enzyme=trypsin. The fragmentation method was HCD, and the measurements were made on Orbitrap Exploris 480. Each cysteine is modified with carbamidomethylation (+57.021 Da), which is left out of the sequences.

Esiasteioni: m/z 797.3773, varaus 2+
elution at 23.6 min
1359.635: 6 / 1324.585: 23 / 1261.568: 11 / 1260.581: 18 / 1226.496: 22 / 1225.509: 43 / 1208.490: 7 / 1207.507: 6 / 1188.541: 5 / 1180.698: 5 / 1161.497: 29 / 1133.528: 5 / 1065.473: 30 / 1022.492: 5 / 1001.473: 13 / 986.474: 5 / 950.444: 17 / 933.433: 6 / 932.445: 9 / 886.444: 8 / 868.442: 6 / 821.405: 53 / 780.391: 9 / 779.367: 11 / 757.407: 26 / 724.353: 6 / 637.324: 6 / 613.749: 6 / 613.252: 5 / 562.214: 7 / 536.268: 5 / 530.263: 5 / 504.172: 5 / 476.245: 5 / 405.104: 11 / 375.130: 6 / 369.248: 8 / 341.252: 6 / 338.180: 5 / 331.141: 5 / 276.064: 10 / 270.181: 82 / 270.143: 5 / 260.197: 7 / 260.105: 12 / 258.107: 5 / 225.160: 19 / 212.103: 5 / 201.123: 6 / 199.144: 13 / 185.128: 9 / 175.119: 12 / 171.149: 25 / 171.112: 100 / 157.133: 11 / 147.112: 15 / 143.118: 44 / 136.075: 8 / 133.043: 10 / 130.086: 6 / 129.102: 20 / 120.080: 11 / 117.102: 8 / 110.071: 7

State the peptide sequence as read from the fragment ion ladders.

With a charge of 2+, the precursor at m/z 797.3773 amounts to 1592.740 Da as a neutral molecule.

y ions, from the C-terminus, starting at water plus a proton (19.018):
y1 147.112: +128.094 = K
y2 260.197: +113.085 = L/I
y4 536.268: +276.071 = a mass that would fit E + M(+15.99)
y5 637.324: +101.056 = T
y6 724.353: +87.029 = S
y7 821.405: +97.052 = P
y8 950.444: +129.039 = E
y9 1065.473: +115.029 = D
y10 1225.509: +160.036 = C(+57.02)
y11 1324.585: +99.076 = V
From the last y ion to the whole peptide (MH+): 269.16 = unidentified residues

The b series is read from the N-terminus and starts from a proton (1.007):
b2 171.112: +170.105 = a mass that would fit A + V, or G + L/I
b3 270.181: +99.069 = V
b4 369.248: +99.067 = V

Partial sequence: <gap 170.105>VVCDEPST<gap 276.071>LK. L = Leu or Ile.

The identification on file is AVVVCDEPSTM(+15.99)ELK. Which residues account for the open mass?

170.105 Da is AV, whose residues add up to 170.106.
276.071 Da is M(+15.99)E, whose residues add up to 276.078.
Its calculated mass is 1592.743 Da, and the precursor gives 1592.740.

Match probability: 99%
What each peak is: 129.102 -> y1-H2O+ | 130.086 -> y1-NH3+ | 133.043 -> immonium C(cam) | 143.118 -> a2+ | 147.112 -> y1+ | 171.112 -> b2+ | 171.149 -> int VV-CO | 199.144 -> int VV | 260.105 -> int VC | 260.197 -> y2+ | 270.181 -> b3+ | 276.064 -> int CD | 341.252 -> a4+ | 369.248 -> b4+ | 375.130 -> int VCD | 405.104 -> int CDE | 504.172 -> int VCDE | 536.268 -> y4+ | 562.214 -> int PSTM(+15.99)E | 613.252 -> y10++ | 613.749 -> y10++ 13C | 637.324 -> y5+ | 724.353 -> y6+ | 757.407 -> y7-CH4SO+ | 821.405 -> y7+ | 886.444 -> y8-CH4SO+ | 932.445 -> y8-H2O+ | 933.433 -> y8-NH3+ | 950.444 -> y8+ | 1001.473 -> y9-CH4SO+ | 1065.473 -> y9+ | 1207.507 -> y10-H2O+ | 1208.490 -> y10-NH3+ | 1225.509 -> y10+ | 1260.581 -> y11-CH4SO+ | 1324.585 -> y11+ | 1359.635 -> y12-CH4SO+